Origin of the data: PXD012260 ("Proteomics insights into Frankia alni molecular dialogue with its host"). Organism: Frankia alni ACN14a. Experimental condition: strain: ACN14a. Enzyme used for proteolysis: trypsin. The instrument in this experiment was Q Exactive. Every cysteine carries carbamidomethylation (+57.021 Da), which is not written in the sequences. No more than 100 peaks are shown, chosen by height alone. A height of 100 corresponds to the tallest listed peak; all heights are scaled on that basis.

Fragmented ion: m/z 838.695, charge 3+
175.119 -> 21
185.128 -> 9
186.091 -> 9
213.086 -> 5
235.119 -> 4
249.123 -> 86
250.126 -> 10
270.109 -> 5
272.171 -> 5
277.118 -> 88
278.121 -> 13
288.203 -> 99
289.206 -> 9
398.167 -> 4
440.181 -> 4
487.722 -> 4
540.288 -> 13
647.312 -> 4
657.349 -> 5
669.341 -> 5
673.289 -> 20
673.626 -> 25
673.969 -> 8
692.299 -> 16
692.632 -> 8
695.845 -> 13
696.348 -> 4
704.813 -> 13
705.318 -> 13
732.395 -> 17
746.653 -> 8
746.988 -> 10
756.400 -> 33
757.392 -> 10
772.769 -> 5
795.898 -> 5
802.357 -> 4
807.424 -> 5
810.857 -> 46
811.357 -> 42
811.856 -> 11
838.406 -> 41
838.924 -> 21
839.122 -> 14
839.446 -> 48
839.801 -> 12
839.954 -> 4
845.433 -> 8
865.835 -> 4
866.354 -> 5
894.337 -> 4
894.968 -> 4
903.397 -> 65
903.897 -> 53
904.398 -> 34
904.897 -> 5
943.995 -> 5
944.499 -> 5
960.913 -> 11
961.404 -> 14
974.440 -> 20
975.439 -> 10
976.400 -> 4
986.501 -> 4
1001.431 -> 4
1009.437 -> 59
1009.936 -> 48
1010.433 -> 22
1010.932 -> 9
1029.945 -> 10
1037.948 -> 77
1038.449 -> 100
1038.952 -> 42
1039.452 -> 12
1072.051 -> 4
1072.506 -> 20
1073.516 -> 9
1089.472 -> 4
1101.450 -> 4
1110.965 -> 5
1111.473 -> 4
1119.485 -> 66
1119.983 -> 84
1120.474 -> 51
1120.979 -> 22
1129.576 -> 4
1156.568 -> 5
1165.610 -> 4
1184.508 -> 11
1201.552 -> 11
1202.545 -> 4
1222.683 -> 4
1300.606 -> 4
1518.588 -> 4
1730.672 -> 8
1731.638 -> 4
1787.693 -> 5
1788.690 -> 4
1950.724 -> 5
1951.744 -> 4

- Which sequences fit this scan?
  FEYGPDGQPDRYDSSMEHDLR, probability 99%

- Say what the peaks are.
  1038.449 is y18^2+ 13C; 288.203 is y2; 277.118 is b2; 249.123 is a2; 1119.983 is y19^2+ 13C; 1037.948 is y18^2+; 1119.485 is y19^2+; 903.397 is y15^2+; 1009.437 is y17^2+; 903.897 is y15^2+ 13C; 1009.936 is y17^2+ 13C; 810.857 is y13^2+; 1038.952 is y18^2+ 13C2; 811.357 is y13^2+ 13C; 904.398 is y15^2+ 13C2; 1010.433 is y17^2+ 13C2; 175.119 is y1; 974.440 is y8; 692.299 is y18^3+; 278.121 is b2 13C; 540.288 is y4; 704.813 is y11^2+; 705.318 is y11^2+ 13C; 1039.452 is y18^2+ 13C3; 960.913 is y16^2+; 811.856 is y13^2+ 13C2; 250.126 is a2 13C; 975.439 is y8 13C; 746.988 is y19^3+ 13C; 1010.932 is y17^2+ 13C3; 289.206 is y2 13C; 692.632 is y18^3+ 13C; 746.653 is y19^3+; 904.897 is y15^2+ 13C3; 1110.965 is y19-17^2+; 213.086 is int PD; 270.109 is int GPD; 1111.473 is y19-17^2+ 13C; 487.722 is y8^2+; 398.167 is int PDGQ; 440.181 is b3; 1089.472 is y9